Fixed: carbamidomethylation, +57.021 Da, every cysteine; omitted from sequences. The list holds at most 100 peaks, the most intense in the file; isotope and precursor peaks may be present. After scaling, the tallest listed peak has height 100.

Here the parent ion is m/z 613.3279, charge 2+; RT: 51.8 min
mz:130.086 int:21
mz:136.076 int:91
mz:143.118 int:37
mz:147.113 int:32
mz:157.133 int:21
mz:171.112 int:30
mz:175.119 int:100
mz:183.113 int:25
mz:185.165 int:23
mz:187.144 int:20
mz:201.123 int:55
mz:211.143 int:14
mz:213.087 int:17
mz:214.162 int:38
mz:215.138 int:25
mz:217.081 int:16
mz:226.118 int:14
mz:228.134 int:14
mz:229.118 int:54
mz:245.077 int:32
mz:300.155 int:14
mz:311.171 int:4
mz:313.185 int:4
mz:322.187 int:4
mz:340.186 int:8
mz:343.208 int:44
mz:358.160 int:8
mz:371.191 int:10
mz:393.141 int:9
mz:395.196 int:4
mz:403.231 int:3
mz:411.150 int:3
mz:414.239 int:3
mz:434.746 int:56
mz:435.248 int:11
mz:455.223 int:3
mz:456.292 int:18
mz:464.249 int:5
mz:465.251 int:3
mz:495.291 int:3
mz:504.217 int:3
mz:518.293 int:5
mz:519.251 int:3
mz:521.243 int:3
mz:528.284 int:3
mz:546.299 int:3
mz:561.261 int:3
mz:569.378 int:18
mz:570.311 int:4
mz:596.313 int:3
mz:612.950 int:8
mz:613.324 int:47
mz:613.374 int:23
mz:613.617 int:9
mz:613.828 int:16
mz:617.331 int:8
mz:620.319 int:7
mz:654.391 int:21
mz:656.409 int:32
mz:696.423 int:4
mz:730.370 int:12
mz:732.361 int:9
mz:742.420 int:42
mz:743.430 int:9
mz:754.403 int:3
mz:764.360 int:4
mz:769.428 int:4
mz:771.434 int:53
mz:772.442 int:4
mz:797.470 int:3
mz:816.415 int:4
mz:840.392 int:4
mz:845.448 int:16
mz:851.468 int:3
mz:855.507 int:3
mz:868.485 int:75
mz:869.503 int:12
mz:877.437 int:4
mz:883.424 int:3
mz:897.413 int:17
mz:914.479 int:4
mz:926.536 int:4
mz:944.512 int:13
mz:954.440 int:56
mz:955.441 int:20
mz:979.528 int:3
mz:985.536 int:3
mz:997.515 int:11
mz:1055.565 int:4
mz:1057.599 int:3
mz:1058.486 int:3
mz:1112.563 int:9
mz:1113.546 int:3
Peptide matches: {"LDEPN[Deamidated]SLLPAR": "very strong"}
PTMs: deamidation on N5
Theoretical neutral mass: 1224.6350 Da
Precursor mass error: +5.1 ppm
Bonds covered: 9 of 10
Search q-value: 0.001
Order not fixed by the main ion series: P9-A10
Annotated peaks: 175.119: y1; 201.123: a2; 229.118: b2; 343.208: y3; 358.160: b3; 434.746: y8^2; 435.248: y8^2 13C; 456.292: y4; 569.378: y5; 613.324: precursor^2; 613.828: precursor^2 13C; 656.409: y6; 754.403: y7-17; 771.434: y7; 772.442: y7 13C; 851.468: y8-17; 868.485: y8; 979.528: y9-18; 1112.563: y10

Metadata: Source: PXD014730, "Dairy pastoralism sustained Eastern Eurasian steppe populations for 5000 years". Conditions of this sample: organism: Homo sapiens (ancient); material: dental calculus; extract: demineralized, SP3 protein extraction. The proteins were cleaved with trypsin. The spectra were recorded on Q Exactive.